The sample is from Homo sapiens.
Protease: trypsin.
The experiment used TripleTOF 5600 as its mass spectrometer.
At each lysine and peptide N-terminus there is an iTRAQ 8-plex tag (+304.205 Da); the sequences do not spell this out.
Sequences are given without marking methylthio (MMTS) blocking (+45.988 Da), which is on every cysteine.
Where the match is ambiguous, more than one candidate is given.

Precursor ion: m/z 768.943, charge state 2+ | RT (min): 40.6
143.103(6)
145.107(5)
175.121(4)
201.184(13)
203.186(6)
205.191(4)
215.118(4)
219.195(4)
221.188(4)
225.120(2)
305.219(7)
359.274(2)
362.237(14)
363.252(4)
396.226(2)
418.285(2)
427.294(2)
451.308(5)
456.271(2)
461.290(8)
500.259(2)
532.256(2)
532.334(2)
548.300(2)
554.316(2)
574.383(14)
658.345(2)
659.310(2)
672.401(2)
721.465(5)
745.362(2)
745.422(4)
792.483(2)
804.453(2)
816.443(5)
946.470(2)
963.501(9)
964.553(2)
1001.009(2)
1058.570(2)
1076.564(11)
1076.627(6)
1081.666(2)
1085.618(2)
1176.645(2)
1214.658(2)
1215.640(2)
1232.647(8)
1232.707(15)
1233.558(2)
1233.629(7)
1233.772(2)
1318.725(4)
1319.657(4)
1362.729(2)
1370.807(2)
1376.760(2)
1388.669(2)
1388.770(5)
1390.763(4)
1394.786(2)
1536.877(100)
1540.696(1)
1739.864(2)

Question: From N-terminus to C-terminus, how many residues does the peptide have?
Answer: Number of residues: 12.

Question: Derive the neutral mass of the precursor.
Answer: 1535.871 Da, from (m/z − 1.00728) × 2.

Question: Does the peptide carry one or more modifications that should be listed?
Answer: No, there is none to report.

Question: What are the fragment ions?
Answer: y1 = 175.121, y8 = 816.443, y9 = 963.501, y10 = 1076.564, b1 = 362.237, b3 = 574.383, b4 = 721.465, b5 = 792.483, y9-NH3 = 946.470, y10-H2O = 1058.570, parent = 1536.877

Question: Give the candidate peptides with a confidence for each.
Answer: GVLFASGQNLAR
Match confidence: 99%
Close rivals: none close

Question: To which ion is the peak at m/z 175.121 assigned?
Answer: mz=175.121; ion=y1; description=the last residue (R), charge 1+

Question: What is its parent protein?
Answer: Cytosol aminopeptidase (LAP3, P28838), residues 189 to 200.

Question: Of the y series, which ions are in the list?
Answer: y1, y8, y9 and y10.

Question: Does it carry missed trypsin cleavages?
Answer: No site was missed.